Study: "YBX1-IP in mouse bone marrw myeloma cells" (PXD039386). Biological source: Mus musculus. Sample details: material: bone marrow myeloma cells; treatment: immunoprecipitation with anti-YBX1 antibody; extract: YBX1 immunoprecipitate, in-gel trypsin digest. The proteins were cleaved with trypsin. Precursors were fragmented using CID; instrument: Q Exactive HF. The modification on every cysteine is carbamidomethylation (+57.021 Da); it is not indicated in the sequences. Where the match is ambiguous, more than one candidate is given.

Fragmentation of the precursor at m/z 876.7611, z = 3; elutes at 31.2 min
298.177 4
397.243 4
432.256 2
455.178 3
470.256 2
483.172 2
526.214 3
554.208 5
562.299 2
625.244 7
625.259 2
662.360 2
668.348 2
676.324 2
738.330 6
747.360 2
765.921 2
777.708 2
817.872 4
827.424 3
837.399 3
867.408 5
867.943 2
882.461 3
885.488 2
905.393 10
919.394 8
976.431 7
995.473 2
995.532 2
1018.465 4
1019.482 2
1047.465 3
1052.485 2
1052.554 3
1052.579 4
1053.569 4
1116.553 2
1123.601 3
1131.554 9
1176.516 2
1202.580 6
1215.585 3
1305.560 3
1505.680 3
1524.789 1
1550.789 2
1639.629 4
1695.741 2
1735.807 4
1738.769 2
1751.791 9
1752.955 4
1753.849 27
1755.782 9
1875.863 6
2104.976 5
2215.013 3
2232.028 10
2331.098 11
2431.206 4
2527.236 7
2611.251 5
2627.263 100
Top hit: TPVVQDLELGALSEEAAGGDEDREK
Estimated probability: 99%
Modifications: none; Monoisotopic mass: 2627.2562 Da; Precursor error: +2.0 ppm; Source protein: Unconventional myosin-IXb (Myo9b, Q9QY06); Protein positions: 1896-1920; Taxon: Mus musculus; Neutral mass: 2627.261 Da; Order not fixed by the main ion series: D6-L7, L12-S13, G18-D20, E21-D22, R23-K25
Assignments:
298.177 b3
397.243 b4
432.256 y3
676.324 y5
777.708 y22³⁺
882.461 b8
905.393 y8
976.431 y9
995.532 b9
1047.465 y10
1052.485 y20²⁺
1052.554 b10
1123.601 b11
1176.516 y11
1215.585 y23²⁺
1305.560 y12
1505.680 y14
1875.863 y18
2215.013 y21-NH3
2232.028 y21
2331.098 y22
2527.236 y24